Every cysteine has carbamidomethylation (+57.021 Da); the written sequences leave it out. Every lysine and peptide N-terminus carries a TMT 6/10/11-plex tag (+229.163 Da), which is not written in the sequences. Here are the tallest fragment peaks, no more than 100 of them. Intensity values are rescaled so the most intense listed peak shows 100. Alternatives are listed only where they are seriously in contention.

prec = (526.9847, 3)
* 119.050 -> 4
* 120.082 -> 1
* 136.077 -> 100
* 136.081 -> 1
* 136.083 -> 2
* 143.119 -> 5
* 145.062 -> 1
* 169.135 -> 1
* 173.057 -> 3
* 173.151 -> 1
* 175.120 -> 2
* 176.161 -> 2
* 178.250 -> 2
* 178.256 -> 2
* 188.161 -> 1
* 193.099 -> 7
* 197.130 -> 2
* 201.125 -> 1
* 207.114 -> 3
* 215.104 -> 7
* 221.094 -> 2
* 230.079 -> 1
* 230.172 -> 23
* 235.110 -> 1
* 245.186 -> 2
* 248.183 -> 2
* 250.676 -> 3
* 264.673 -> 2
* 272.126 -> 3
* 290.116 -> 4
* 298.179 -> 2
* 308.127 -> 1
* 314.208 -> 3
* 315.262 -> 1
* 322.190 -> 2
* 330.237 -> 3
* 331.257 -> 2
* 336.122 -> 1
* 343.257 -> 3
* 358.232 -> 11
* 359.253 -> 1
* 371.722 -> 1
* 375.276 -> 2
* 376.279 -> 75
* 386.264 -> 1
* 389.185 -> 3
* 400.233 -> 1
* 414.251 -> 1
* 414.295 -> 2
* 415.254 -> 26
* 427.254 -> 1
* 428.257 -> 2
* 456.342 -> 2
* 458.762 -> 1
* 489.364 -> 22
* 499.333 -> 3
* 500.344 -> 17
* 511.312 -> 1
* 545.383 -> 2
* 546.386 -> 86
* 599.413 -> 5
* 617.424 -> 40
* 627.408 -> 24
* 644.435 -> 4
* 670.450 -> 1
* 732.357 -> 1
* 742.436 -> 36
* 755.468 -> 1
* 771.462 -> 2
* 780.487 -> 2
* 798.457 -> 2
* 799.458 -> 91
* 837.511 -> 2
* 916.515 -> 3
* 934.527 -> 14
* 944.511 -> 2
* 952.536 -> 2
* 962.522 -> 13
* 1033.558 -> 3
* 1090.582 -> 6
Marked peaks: immonium Y = 136.077, b6 = 799.458, y3 = 546.386, y1 = 376.279, y4 = 617.424, b5 = 742.436, b2 = 415.254, b4 = 627.408, whole tag = 230.172, y2 = 489.364, a3 = 500.344, y7-18 = 934.527, b7 = 962.522, b1 = 358.232, GY-28 internal = 193.099, VD internal = 215.104, b9 = 1090.582, y4-18 = 599.413, a1 = 330.237, VDG internal = 272.126, YA-28 internal = 207.114, b8 = 1033.558, DG internal = 173.057, a6 = 771.462, GY internal = 221.094, y2^2 = 245.186, b7-18 = 944.511, y6 = 837.511, y5 = 780.487, y7 = 952.536, DGY internal = 336.122, y1-17 = 359.253, DG-28 internal = 145.062, b3-17 = 511.312, YA internal = 235.110
Matches:
1. QGLVDGYAGLK (firm)
Mods: only the fixed ones
Formula: C66[13C]8H121N15[15N]2O20
Bond coverage: 9 of 10
Measured neutral mass: 1577.932 Da

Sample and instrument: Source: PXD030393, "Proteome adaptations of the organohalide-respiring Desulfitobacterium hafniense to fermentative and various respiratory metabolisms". The sample was obtained from Desulfitobacterium hafniense DCB-2. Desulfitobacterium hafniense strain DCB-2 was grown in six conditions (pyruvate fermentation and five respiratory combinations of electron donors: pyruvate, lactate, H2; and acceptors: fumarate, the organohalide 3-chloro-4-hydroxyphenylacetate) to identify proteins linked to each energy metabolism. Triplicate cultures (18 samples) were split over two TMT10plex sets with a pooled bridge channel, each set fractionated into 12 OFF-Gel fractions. The sample: strain: DCB-2; material: cells; extract: OFF-Gel peptide fraction; fraction: 06. Digestion enzyme: trypsin. The instrument in this experiment was Orbitrap Fusion Lumos; ions were fragmented by HCD.